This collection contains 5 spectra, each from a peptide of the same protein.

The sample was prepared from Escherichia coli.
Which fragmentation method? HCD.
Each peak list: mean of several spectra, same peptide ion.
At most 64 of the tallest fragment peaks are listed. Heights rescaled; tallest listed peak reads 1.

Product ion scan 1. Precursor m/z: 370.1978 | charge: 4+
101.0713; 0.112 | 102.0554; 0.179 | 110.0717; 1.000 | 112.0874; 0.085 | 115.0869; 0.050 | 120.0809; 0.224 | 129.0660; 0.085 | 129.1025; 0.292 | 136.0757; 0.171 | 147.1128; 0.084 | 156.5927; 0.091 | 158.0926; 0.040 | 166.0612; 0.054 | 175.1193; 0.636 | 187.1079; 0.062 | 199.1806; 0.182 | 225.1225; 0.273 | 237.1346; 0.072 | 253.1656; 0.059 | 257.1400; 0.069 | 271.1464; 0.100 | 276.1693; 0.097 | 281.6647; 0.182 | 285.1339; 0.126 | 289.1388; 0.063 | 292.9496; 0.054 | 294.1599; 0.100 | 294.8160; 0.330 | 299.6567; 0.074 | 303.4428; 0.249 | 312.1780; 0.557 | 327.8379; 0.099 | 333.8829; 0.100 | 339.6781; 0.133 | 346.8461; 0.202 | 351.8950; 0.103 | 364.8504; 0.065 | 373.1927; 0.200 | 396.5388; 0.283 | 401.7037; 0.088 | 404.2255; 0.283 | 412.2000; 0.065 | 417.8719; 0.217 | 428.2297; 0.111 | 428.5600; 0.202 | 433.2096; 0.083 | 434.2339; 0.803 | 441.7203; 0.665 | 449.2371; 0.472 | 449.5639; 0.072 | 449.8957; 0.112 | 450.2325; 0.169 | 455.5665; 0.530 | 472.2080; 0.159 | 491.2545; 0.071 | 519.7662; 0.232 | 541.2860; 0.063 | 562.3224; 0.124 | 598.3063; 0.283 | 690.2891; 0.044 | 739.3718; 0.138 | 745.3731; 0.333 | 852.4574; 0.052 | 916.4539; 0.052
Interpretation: LLRM[Oxidation]EQELHHR
Conf.: 0.99
Also possible: none
Assignments: [(110.0717, "imm(H)"), (175.1193, "y1"), (312.1780, "y2"), (455.5665, "y10+++"), (449.2371, "y3"), (225.1225, "y3++"), (417.8719, "y9+++"), (199.1806, "a2"), (281.6647, "y4++"), (102.0554, "imm(E)"), (450.2325, "y3 iso1"), (562.3224, "y4"), (101.0713, "imm(Q)"), (156.5927, "y2++"), (401.7037, "y6-NH3++"), (112.0874, "imm(R-NH3)"), (852.4574, "b7-CH4SO"), (916.4539, "b7"), (158.0926, "y1-NH3")]

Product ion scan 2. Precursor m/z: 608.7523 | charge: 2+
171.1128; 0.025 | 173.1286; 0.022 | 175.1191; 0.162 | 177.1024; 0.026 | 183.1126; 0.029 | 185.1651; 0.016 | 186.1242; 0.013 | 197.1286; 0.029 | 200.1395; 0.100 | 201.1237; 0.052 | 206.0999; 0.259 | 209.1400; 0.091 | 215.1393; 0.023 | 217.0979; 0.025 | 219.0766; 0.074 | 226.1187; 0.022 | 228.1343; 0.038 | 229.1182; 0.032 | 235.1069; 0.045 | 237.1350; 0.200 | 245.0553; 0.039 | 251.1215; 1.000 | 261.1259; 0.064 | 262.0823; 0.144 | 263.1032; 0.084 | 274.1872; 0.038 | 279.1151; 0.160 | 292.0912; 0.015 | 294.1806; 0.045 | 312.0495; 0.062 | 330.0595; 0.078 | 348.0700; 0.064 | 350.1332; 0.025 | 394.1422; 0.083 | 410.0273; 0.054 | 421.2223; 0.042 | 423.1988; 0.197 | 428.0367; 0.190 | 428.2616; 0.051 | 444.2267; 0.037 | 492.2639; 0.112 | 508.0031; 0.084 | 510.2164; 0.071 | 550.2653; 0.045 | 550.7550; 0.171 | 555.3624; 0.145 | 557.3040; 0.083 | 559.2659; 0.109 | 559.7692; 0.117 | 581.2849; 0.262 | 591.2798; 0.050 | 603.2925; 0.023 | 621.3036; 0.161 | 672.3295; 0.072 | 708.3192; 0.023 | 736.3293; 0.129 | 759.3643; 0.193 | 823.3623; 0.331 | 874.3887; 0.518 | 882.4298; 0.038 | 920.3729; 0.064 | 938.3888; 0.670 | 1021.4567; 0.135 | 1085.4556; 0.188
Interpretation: MFDSDEAM[Oxidation]VR
Conf.: 0.99
Also possible: none
Assignments: [(251.1215, "a2"), (938.3888, "y8"), (874.3887, "y8-CH4SO"), (823.3623, "y7"), (759.3643, "y7-CH4SO"), (1085.4556, "y9"), (175.1191, "y1"), (621.3036, "y5"), (279.1151, "b2"), (1021.4567, "y9-CH4SO"), (736.3293, "y6"), (492.2639, "y4"), (263.1032, "internal FD"), (394.1422, "b3"), (557.3040, "y5-CH4SO"), (219.0766, "internal AM[Oxidation]"), (672.3295, "y6-CH4SO"), (920.3729, "y8-H2O"), (428.2616, "y4-CH4SO"), (235.1069, "internal FD-CO"), (421.2223, "y3"), (274.1872, "y2"), (350.1332, "internal FDS"), (603.2925, "y5-H2O")]

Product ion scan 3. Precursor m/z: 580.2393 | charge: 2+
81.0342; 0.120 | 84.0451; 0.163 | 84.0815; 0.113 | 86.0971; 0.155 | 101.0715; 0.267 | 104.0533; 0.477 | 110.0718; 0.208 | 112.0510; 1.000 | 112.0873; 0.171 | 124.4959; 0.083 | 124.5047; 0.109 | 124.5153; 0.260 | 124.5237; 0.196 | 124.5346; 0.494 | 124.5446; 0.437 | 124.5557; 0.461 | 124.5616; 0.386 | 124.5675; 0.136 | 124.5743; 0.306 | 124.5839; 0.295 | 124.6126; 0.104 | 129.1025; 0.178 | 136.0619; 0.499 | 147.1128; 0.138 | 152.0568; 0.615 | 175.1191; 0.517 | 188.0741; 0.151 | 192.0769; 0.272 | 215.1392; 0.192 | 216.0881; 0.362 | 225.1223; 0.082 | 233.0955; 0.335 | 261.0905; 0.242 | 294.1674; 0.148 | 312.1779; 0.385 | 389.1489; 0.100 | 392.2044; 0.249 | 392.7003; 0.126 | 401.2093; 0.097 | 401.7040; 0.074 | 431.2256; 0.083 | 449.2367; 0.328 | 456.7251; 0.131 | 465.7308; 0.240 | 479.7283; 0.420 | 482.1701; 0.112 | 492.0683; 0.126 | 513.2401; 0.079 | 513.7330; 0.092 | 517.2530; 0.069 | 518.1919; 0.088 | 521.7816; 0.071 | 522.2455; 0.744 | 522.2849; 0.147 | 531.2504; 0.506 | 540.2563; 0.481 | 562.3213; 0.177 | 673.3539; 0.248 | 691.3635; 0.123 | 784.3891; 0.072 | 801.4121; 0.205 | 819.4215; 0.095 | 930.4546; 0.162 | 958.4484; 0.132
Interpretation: MEQELHH[Phospho]R
Conf.: 0.99
Also possible: none
Assignments: [(175.1191, "y1"), (531.2504, "prec-H3PO4++"), (104.0533, "imm(M)"), (233.0955, "a2"), (101.0715, "imm(Q)"), (261.0905, "b2"), (110.0718, "imm(H)"), (112.0873, "imm(R-NH3)"), (84.0451, "imm(E-H2O)"), (86.0971, "imm(L/I)"), (389.1489, "b3"), (518.1919, "b4")]

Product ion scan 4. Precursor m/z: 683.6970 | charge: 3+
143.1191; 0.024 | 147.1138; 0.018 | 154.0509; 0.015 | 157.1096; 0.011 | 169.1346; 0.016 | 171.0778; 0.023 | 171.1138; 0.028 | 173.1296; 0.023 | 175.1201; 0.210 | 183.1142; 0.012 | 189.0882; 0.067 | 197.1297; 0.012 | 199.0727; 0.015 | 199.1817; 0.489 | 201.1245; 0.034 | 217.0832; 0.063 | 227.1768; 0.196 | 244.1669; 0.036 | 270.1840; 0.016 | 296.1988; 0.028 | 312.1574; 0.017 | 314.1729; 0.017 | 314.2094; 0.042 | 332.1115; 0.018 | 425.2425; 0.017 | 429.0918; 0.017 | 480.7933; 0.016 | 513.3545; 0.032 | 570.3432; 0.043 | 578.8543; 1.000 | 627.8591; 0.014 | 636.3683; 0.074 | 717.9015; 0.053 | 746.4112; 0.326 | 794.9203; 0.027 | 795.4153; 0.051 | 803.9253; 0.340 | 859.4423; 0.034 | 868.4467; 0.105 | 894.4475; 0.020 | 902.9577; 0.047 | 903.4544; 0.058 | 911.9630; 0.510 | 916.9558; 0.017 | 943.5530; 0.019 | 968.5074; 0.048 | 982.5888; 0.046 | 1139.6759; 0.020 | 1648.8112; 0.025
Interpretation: LLSEN[Deamidated]GYDPVYGARPLKR
Conf.: 0.99
Also possible: none
Assignments: [(578.8543, "y10++"), (911.9630, "y16++"), (199.1817, "a2"), (803.9253, "y14++"), (746.4112, "y13++"), (175.1201, "y1"), (227.1768, "b2"), (868.4467, "y15++"), (636.3683, "y11++"), (189.0882, "internal SE-CO"), (217.0832, "internal SE"), (903.4544, "y16-NH3++"), (717.9015, "y12++"), (795.4153, "y14-NH3++"), (968.5074, "y17++"), (902.9577, "y16-H2O++"), (570.3432, "y10-NH3++"), (314.2094, "b3"), (859.4423, "y15-H2O++"), (201.1245, "internal LS"), (513.3545, "y4"), (296.1988, "b3-H2O"), (794.9203, "y14-H2O++"), (173.1296, "internal LS-CO"), (1139.6759, "y10-NH3"), (943.5530, "y8-NH3"), (332.1115, "internal SEN[Deamidated]"), (312.1574, "internal DPV"), (425.2425, "b4-H2O"), (169.1346, "internal PV-CO"), (480.7933, "y8++"), (199.0727, "internal SE-H2O"), (627.8591, "y11-NH3++"), (183.1142, "internal LS-H2O"), (197.1297, "internal PV"), (157.1096, "y1-H2O")]

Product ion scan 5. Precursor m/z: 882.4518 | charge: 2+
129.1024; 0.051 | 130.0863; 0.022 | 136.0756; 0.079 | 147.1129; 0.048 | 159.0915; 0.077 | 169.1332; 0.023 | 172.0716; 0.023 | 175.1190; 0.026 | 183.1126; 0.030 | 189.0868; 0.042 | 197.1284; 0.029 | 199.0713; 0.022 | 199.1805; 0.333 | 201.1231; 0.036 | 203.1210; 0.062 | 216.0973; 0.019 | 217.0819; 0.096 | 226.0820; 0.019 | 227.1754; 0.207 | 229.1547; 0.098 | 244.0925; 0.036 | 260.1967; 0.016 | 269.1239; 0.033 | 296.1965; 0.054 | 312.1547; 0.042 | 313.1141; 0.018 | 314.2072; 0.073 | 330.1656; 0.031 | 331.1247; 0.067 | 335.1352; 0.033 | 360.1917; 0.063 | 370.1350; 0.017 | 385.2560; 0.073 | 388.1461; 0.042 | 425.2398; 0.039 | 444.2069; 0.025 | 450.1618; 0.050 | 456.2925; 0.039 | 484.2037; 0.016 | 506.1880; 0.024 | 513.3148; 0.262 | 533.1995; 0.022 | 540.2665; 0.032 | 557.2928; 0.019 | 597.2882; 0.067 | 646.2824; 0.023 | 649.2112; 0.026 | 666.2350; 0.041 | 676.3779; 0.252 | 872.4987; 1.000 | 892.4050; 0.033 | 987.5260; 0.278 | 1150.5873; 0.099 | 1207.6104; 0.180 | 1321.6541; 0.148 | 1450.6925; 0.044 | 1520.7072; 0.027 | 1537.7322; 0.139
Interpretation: LLSENGYDPVYGARPL
Conf.: 0.99
Also possible: none
Assignments: [(872.4987, "y8"), (199.1805, "a2"), (987.5260, "y9"), (513.3148, "y5"), (676.3779, "y6"), (227.1754, "b2"), (1207.6104, "y11"), (1321.6541, "y12"), (1537.7322, "y14"), (1150.5873, "y10"), (229.1547, "y2"), (217.0819, "internal SE"), (136.0756, "imm(Y)"), (314.2072, "b3"), (385.2560, "y3"), (597.2882, "b6-NH3"), (331.1247, "internal SEN"), (360.1917, "internal PVY"), (296.1965, "b3-H2O"), (450.1618, "internal NGYD"), (1450.6925, "y13"), (388.1461, "internal SENG"), (312.1547, "internal DPV"), (189.0868, "internal SE-CO"), (456.2925, "y4"), (425.2398, "b4-H2O"), (201.1231, "internal LS"), (244.0925, "internal EN"), (335.1352, "internal NGY"), (892.4050, "b8"), (540.2665, "b5-NH3"), (330.1656, "internal LSE"), (183.1126, "internal LS-H2O"), (197.1284, "internal PV"), (1520.7072, "y14-NH3"), (444.2069, "internal LSEN"), (172.0716, "internal NG"), (169.1332, "internal PV-CO"), (199.0713, "internal SE-H2O"), (216.0973, "internal EN-CO"), (557.2928, "b5"), (226.0820, "internal EN-H2O"), (313.1141, "internal SEN-H2O")]

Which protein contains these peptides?
Chaperone protein ClpB (clpB, P63284).

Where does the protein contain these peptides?
LLRMEQELHHR (559-569), MEQELHHR (562-569), MFDSDEAMVR (622-631), LLSENGYDPVYGARPL (802-817), LLSENGYDPVYGARPLKR (802-819).

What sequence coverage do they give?
They account for 39 of the protein's 857 residues (5%).